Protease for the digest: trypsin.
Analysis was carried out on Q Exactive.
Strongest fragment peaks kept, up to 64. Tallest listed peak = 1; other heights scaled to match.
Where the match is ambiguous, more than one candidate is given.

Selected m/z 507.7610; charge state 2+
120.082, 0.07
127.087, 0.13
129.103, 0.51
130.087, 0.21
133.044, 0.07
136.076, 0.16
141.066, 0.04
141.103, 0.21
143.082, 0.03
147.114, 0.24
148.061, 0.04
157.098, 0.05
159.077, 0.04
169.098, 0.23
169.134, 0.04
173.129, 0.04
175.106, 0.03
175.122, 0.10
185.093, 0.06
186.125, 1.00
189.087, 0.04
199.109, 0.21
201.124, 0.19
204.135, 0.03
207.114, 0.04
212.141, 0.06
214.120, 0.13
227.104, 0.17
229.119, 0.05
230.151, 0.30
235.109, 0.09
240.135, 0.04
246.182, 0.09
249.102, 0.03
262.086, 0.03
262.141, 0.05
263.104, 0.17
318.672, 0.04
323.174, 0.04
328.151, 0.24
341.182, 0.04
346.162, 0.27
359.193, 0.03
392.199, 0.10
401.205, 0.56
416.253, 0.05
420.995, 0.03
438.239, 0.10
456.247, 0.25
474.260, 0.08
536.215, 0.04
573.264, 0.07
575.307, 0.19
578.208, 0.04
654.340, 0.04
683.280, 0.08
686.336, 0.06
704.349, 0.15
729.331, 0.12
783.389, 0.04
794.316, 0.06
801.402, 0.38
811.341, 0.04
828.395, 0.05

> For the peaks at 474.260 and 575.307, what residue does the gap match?
Gap of 101.047 observed, consistent with residue mass 101.048 for threonine (T).

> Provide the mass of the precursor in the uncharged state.
Result 1013.507 Da; calc: (m/z − 1.00728) × 2.

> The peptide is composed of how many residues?
The peptide has 9 residues.

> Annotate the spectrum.
y1 (148.061); a2 (186.125); int(PT) (199.109); int(TK-H2O) (212.141); b2 (214.120); int(PE) (227.104); y4-NH3 2+ (229.119); int(TK) (230.151); y3-H2O (328.151); int(ETK-H2O) (341.182); y3 (346.162); int(ETK) (359.193); y7-H2O 2+ (392.199); y7 2+ (401.205); y4-H2O (456.247); y4 (474.260); y5 (575.307); y6-H2O (686.336); y6 (704.349); y7-H2O (783.389); y7 (801.402)

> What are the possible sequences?
NVPETKPTE
P(correct): 99%